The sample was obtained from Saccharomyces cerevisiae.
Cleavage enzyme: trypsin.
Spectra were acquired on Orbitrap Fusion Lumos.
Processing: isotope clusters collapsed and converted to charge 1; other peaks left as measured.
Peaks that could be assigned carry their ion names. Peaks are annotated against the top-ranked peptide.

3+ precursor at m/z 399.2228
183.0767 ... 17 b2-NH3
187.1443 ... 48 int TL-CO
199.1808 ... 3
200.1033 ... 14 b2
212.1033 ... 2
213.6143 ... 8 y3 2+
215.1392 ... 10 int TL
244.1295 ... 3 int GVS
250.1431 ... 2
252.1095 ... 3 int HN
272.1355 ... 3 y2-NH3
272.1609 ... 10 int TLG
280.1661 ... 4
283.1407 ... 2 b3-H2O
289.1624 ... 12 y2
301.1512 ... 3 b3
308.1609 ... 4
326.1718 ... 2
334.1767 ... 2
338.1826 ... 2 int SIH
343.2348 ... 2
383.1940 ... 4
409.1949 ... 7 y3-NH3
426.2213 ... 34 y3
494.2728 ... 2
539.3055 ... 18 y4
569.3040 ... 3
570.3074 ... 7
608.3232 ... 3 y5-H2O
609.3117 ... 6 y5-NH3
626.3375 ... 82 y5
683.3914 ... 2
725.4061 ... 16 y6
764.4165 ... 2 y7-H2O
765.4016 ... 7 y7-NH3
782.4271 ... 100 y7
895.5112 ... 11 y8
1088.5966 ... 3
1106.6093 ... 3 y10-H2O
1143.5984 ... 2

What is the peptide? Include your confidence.
AQTLGVSIHNR, probability 0.99

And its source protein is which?
Nucleoporin NUP82 (NUP82, P40368), residues 542 to 552.

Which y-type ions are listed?
y2, y3, y4, y5, y6, y7 and y8.

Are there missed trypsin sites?
It has none.